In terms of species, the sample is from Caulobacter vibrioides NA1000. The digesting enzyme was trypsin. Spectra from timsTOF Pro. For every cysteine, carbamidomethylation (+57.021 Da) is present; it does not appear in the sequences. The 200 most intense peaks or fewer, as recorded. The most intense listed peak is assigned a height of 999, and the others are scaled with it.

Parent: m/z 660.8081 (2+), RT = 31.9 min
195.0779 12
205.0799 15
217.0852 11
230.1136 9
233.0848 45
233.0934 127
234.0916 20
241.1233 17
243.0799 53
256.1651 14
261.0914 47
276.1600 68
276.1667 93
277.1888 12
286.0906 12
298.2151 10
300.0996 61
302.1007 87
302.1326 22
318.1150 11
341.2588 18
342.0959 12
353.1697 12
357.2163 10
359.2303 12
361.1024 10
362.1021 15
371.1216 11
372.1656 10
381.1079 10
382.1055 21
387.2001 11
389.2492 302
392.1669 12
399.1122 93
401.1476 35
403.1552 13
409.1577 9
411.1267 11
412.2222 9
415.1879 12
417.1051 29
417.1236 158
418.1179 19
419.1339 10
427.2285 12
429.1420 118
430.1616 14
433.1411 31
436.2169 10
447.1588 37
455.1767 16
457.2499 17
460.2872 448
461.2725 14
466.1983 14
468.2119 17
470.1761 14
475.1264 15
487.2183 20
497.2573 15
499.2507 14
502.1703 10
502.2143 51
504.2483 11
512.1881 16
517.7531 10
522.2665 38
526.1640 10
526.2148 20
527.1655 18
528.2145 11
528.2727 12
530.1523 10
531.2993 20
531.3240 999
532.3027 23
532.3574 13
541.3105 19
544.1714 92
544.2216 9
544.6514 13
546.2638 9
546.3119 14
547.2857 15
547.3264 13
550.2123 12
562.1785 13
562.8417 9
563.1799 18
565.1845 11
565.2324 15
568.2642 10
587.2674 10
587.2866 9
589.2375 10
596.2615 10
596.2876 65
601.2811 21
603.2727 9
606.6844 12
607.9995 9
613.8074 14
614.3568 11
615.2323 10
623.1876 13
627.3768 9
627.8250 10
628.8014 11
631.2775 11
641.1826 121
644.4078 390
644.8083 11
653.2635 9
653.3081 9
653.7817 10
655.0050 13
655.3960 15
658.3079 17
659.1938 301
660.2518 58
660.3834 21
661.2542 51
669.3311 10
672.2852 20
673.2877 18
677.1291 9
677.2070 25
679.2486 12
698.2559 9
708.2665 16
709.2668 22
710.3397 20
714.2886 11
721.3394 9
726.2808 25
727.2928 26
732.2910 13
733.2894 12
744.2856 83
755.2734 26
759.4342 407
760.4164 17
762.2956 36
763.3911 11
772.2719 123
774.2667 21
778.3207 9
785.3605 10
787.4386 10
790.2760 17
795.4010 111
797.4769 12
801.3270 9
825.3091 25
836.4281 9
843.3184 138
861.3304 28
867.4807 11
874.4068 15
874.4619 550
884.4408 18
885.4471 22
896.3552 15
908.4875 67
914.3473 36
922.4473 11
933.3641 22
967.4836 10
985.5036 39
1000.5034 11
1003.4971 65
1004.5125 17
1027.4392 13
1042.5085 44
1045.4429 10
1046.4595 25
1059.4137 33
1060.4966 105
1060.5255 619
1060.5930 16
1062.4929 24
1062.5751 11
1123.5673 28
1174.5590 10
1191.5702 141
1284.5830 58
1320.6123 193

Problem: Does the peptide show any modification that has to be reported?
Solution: No, none.

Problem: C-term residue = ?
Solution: R = arginine.

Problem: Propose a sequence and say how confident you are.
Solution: EMGEDDIAAITR [high, 99%]

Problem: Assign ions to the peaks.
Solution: 233.09 = a2, 243.08 = b2-H2O, 256.17 = IAA internal, 261.09 = b2, 276.17 = y2, 300.10 = b3-H2O, 302.10 = GED internal, 318.12 = b3, 389.25 = y3, 417.12 = GEDD internal, 429.14 = b4-H2O, 433.14 = MGED internal, 447.16 = b4, 460.29 = y4, 531.32 = y5, 544.17 = b5-H2O, 562.18 = b5, 587.29 = y11-H2O²⁺, 596.29 = y11²⁺, 627.38 = y6-NH3, 644.41 = y6, 659.19 = b6-H2O, 677.21 = b6, 759.43 = y7, 843.32 = b8-H2O, 861.33 = b8, 874.46 = y8, 914.35 = b9-H2O, 985.50 = y9-H2O, 1003.50 = y9, 1027.44 = b10-H2O, 1042.51 = y10-H2O, 1045.44 = b10, 1060.53 = y10, 1191.57 = y11, 1320.61 = parent